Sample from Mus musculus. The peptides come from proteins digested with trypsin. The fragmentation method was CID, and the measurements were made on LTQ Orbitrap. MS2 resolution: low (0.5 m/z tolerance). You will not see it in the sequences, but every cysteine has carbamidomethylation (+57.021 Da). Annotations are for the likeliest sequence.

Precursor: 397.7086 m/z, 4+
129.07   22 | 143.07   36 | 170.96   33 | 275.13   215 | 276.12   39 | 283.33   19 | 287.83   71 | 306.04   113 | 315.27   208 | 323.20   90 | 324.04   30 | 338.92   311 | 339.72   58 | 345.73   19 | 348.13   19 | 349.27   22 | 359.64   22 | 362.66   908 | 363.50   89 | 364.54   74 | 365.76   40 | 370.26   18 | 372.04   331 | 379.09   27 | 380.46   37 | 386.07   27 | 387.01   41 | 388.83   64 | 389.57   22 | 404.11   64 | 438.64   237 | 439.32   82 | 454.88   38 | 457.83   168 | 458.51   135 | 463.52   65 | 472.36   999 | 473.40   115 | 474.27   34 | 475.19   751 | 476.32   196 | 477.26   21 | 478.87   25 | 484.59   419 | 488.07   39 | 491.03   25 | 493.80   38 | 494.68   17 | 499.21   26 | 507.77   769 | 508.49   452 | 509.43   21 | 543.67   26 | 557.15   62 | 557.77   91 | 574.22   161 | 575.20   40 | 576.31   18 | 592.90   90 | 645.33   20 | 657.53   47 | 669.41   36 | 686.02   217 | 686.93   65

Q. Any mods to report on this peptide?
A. None.

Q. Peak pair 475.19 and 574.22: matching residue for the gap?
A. The gap comes to 99.03. The residue that fits is valine (V), residue mass 99.07.

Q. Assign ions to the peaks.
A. y5 (475.19), y6 +V (574.22), y7 +A (645.33), y7++ (323.20), y13+++ (484.59), b7++ (472.36), b8++ +A (507.77), b9++ +V (557.77), b9+++ (372.04), b10++ +A (592.90), b12++ +EG (686.02), b12+++ (457.83), y3 or b2 (275.13), b8+++ or b5++ (338.92), y12+++ or b11+++ (438.64), y5 M+1 (476.32), y6 M+1 (575.20)

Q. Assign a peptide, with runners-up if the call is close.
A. HHFRVEHAVAEGAK - almost certain

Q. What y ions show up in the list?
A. y5, y6, y7 and y13.

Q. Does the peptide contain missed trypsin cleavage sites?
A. 1 (after R4).

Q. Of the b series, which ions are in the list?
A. b7, b8, b9, b10 and b12.